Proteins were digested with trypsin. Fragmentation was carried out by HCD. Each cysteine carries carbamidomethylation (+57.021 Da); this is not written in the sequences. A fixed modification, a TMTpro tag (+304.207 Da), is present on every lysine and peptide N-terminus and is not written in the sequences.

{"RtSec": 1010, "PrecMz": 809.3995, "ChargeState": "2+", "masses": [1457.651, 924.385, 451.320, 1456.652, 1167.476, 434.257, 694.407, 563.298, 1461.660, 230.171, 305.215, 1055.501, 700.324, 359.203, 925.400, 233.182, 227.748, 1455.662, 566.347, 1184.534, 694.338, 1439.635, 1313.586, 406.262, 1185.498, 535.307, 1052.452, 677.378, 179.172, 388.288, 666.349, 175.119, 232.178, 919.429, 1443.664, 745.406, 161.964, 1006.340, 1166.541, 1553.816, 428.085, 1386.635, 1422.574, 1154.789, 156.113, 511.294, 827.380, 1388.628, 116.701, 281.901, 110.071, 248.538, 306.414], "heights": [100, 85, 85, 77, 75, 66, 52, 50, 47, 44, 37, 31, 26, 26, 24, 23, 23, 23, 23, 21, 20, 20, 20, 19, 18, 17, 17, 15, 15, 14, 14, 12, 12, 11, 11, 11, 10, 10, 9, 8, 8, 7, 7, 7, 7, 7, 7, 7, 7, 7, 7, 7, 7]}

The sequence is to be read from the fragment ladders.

For precursor m/z 809.3995 and charge 2+: neutral mass 1616.784 Da.

We read the y series from the C-terminus, starting from water plus a proton (19.018):
y1 451.320: +432.302 = K(+304.21)
y2 566.347: +115.027 = D
y3 694.407: +128.060 = Q
y? 1055.501: +361.094 = a stretch that the mass alone does not identify
y? 1184.534: +129.033 = E
Subtracting the last y ion from MH+: 433.26 = E with the terminal +304.21

b series (read from the N-terminus; start 1.007, a proton):
b1 434.257: +433.250 = E with the terminal +304.21
b2 563.298: +129.041 = E
b3 694.338: +131.040 = M
b5 924.385: +230.047 = a gap consistent with D + D
b6 1052.452: +128.067 = Q
b7 1167.476: +115.024 = D
What remains between the final b ion and the whole peptide (MH+, less water)? 432.31 = K(+304.21)

Together the steps give EEM(230.047 Da)QDK, with each open stretch written as its mass.

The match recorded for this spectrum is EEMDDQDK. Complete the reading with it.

The gap of 230.047 is DD, calculated 230.054.
The whole peptide comes to 1616.785 Da, against 1616.784 measured.

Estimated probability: 99%
Fragment annotation: {"b(5)": 924.385, "y(1)": 451.320, "b(7)": 1167.476, "b(1)": 434.257, "y(3)": 694.407, "b(2)": 563.298, "tag ion": 305.215, "y(6)": 1055.501, "y(2)": 566.347, "y(7)": 1184.534, "b(3)": 694.338, "a(1)": 406.262, "a(2)": 535.307, "b(6)": 1052.452, "y(3)-NH3": 677.378, "a(3)": 666.349, "y(7)-H2O": 1166.541}